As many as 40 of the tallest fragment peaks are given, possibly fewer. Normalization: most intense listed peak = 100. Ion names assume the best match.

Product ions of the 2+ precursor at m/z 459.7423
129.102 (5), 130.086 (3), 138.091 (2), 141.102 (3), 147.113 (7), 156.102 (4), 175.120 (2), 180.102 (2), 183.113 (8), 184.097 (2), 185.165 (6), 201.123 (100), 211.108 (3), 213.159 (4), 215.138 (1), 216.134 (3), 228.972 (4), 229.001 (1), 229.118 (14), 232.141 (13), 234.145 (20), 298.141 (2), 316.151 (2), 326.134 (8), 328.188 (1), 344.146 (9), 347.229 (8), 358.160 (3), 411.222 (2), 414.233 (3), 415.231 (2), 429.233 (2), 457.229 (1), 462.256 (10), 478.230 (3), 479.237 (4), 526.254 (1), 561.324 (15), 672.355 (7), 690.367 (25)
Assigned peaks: 147.113 is y1, 234.145 is y2, 347.229 is y3, 462.256 is y4, 561.324 is y5, 690.367 is y6, 229.118 is b2, 358.160 is b3, 457.229 is b4, 129.102 is y1-H2O, 130.086 is y1-NH3, 216.134 is y2-H2O, 672.355 is y6-H2O, 211.108 is b2-H2O, 201.123 is a2, 429.233 is a4, 298.141 is int DIS-H2O, 316.151 is int DIS, 326.134 is int EVD-H2O, 328.188 is int VDI, 344.146 is int EVD
Plausible peptides:
#1 DLEVDISK - 99%
PTMs: none; Elemental formula: C39H67N9O16; Explained intensity: 79%; Bonds covered: 6 of 7; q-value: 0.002; Precursor neutral mass: 917.470 Da; Order not shown by the fragments: D1-L2

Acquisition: Recorded for this sample: organism: Metallosphaera javensis; material: whole cells; treatment: none (host monoculture). Protein cleavage by trypsin. MS/MS on Orbitrap Exploris 480, fragmentation by HCD.